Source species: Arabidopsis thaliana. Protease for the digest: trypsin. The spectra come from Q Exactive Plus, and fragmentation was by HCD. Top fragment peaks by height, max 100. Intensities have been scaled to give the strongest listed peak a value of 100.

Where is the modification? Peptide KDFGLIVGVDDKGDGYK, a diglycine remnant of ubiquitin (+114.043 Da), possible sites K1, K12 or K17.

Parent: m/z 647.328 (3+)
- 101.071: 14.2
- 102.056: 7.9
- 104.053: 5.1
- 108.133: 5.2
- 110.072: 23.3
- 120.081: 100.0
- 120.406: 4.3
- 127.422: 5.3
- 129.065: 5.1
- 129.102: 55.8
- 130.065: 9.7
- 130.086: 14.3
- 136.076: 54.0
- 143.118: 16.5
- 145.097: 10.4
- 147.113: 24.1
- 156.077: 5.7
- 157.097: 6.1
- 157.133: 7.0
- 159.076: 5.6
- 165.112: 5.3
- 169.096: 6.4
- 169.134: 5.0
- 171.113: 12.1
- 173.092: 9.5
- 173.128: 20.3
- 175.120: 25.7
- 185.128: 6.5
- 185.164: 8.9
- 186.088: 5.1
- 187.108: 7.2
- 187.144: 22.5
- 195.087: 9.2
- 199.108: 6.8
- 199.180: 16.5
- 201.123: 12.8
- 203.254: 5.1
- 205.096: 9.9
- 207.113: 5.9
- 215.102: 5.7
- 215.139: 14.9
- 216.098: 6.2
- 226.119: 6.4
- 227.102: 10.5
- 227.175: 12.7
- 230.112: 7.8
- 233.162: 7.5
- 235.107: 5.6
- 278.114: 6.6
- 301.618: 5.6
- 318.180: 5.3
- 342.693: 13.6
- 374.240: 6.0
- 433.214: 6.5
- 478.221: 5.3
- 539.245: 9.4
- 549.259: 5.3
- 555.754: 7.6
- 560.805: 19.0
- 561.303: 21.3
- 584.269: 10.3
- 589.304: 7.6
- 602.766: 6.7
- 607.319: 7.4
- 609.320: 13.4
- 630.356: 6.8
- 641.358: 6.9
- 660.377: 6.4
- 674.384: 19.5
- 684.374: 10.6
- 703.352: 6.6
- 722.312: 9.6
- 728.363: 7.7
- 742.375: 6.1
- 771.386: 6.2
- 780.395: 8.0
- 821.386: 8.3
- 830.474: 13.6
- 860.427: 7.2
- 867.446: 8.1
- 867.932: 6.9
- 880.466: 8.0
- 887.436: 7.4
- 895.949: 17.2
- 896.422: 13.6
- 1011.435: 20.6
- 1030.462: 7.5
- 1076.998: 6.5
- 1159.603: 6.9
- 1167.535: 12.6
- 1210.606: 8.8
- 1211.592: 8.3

Answer: K12 (KDFGLIVGVDDK[+114.0429]GDGYK). Looking at y1+ at 147.113 and y5+ at 539.245, the match is with K12, not with K17. On the basis of b5+ at 561.303, b6+ at 674.384 and y8+ at 1011.435, the site that fits is K12, not K1.

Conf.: very strong
Peak identities:
y1+	147.113
y5+	539.245
y7+	896.422
y8+	1011.435
y9++	555.754
y10+	1167.535
y10++	584.269
b5+	561.303
b6+	674.384
b8+	830.474
b11+	1159.603
y1-H2O+	129.102
y1-NH3+	130.086
b2-H2O+	226.119
b2-NH3+	227.102
b4-NH3++	216.098
int(FGL)	318.180
F immonium	120.081
Y immonium	136.076